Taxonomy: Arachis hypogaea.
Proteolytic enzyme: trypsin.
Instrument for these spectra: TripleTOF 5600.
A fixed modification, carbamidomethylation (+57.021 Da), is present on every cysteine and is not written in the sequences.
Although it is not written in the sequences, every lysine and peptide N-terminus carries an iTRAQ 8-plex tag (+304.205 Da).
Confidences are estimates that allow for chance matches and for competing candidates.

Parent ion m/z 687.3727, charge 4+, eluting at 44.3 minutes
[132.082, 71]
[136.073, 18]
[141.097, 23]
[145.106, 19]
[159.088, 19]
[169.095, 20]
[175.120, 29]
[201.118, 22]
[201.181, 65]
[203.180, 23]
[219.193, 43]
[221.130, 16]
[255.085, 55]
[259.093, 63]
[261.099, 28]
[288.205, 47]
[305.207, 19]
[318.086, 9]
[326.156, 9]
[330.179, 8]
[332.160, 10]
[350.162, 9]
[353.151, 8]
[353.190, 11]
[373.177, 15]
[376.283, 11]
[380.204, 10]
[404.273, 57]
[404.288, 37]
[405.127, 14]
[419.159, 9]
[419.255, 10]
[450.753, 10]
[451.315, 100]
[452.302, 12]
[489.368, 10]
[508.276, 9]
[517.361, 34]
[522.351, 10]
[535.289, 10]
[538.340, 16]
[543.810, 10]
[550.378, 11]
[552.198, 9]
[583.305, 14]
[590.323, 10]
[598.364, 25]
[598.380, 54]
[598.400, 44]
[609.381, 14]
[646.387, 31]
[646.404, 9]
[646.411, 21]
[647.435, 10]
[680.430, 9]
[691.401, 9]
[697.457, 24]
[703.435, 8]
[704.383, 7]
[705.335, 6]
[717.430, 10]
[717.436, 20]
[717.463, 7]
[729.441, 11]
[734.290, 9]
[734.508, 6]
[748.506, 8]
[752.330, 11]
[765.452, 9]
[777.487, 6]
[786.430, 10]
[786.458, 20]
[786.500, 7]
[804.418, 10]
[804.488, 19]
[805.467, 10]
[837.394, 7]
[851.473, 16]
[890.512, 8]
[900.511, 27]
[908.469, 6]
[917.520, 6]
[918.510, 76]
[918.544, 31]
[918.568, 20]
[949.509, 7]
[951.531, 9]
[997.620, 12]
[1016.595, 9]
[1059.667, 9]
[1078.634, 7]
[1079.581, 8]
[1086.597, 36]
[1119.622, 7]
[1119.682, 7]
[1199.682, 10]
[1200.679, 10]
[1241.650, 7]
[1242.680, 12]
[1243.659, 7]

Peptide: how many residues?
A total of 20 residues.

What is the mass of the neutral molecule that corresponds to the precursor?
By the relation M = (m/z − 1.00728) × 4, M is 2745.462 Da.

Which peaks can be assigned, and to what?
y1 at 451.315, y2 at 598.380, y3 at 697.457, b1 at 404.273, b2 at 517.361, b3 at 646.404, b4 at 717.436, b6 at 918.510, b8 at 1086.597, b9 at 1199.682, y3-NH3 at 680.430, b5-H2O at 786.458, b6-H2O at 900.511, a1 at 376.283, a2 at 489.368, a6 at 890.512, b9 M+1 at 1200.679

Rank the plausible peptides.
VIEASNPALVTFSSDDVVFK
Probability: 99%

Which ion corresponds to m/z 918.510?
The ion b6 accounts for m/z 918.510: the first 6 residues (VIEASN), charge 1+.

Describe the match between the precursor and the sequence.
Referenced to the computed m/z of 687.3835, the error is -15.8 ppm.

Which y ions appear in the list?
y1, y2 and y3.